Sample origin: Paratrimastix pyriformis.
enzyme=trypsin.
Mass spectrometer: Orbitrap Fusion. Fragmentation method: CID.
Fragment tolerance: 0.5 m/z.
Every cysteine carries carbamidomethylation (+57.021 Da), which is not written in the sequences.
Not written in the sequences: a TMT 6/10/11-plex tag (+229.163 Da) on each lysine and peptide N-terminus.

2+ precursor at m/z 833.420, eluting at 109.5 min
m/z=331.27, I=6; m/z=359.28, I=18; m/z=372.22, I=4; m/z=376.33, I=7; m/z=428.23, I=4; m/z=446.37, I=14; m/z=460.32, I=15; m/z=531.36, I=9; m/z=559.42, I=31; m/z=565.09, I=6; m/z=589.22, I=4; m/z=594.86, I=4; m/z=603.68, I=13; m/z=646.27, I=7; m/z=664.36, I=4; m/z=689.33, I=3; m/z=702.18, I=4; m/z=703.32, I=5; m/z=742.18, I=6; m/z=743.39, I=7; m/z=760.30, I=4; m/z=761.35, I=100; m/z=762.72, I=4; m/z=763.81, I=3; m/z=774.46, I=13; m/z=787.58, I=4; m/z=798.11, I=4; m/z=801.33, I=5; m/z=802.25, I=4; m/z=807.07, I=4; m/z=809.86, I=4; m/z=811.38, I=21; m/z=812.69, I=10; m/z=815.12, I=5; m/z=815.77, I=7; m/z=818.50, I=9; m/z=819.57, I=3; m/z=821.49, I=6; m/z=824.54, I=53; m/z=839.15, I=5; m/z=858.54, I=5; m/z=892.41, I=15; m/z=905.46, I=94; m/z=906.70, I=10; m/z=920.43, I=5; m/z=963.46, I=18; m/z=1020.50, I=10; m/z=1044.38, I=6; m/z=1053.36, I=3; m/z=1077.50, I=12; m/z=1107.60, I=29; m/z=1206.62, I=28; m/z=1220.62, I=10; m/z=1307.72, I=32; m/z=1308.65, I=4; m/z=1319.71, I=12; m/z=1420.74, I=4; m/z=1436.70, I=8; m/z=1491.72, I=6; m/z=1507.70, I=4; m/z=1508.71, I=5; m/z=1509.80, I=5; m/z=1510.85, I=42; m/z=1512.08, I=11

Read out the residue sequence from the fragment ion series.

The precursor m/z of 833.420 at charge 2+ translates to a neutral mass of 1664.825 Da.

y ions, from the C-terminus, starting at water plus a proton (19.018):
y(n) 460.32: +441.30 = a gap of unknown composition
y(n) 589.22: +128.90 = E
y(n) 703.32: +114.10 = N
y(n) 774.46: +71.14 = A
y(n) 905.46: +131.00 = M
y(n) 1020.50: +115.04 = D
y(n) 1107.60: +87.10 = S
y(n) 1220.62: +113.02 = L/I
y(n) 1307.72: +87.10 = S
From the final y ion to the whole peptide (MH+): 358.11 = E with the terminal +229.16

Take a proton (1.007) as the start and read the b series from the N-terminus:
b1 359.28: +358.27 = E with the terminal +229.16
b2 446.37: +87.09 = S
b3 559.42: +113.05 = L/I
b4 646.27: +86.85 = S
b5 761.35: +115.08 = D
b6 892.41: +131.06 = M
b7 963.46: +71.05 = A
b8 1077.50: +114.04 = N
b9 1206.62: +129.12 = E
b10 1319.71: +113.09 = L/I
b11 1420.74: +101.03 = T
b12 1491.72: +70.98 = A
Mass difference, last b ion to MH+ minus H2O: 156.10 = R

The spectrum is assigned to ESLSDMANELTAR, calculated mass 1664.824 Da. These steps cannot tell L from I.

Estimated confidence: very high
Peak annotations:
331.27	a1
359.28	b1
428.23	b2-H2O
446.37	b2
460.32	y4
531.36	a3
559.42	b3
589.22	y5
646.27	b4
703.32	y6
743.39	b5-H2O
761.35	b5
774.46	y7
824.54	p-H2O^2+
892.41	b6
905.46	y8
963.46	b7
1020.50	y9
1077.50	b8
1107.60	y10
1206.62	b9
1220.62	y11
1307.72	y12
1308.65	y12 isotope
1319.71	b10
1420.74	b11
1491.72	b12